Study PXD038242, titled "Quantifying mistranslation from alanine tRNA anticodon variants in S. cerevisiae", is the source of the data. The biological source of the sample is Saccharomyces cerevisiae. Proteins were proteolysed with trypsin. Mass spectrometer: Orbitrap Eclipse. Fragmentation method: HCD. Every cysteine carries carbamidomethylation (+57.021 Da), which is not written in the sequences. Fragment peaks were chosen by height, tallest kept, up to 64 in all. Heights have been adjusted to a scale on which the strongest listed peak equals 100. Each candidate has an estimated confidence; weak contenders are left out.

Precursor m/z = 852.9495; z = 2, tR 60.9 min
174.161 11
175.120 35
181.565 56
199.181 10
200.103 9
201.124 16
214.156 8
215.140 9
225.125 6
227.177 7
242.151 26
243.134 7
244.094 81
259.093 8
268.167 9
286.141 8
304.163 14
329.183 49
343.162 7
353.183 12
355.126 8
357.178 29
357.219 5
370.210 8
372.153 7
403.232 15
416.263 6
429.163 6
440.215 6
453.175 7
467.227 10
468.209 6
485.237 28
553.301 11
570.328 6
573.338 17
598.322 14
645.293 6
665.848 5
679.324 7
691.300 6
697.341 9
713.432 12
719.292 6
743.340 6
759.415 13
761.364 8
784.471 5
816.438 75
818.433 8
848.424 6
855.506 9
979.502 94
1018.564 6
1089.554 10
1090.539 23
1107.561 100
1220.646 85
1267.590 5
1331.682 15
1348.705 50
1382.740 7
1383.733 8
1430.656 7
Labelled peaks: {"y1": 175.120, "internal IQ-CO": 214.156, "internal IQ": 242.151, "b3": 244.094, "internal GDI": 286.141, "y2": 304.163, "a4": 329.183, "b4": 357.178, "internal QLQ": 370.210, "y3": 403.232, "b5-H2O": 467.227, "b5-NH3": 468.209, "b5": 485.237, "a6": 570.328, "y4": 573.338, "b6": 598.322, "y10-H2O++": 665.848, "y5": 759.415, "y6": 816.438, "y7": 979.502, "y8-H2O": 1089.554, "y8-NH3": 1090.539, "y8": 1107.561, "y9": 1220.646, "y10-NH3": 1331.682, "y10": 1348.705}
Call: AGDIQLQYGWK[+42.0106]VER 0.90
Modified residues: acetylation on K11
Error: +12.5 ppm
Matched intensity: 71%
Bond coverage: 11 of 13
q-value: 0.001
Taxon: Saccharomyces cerevisiae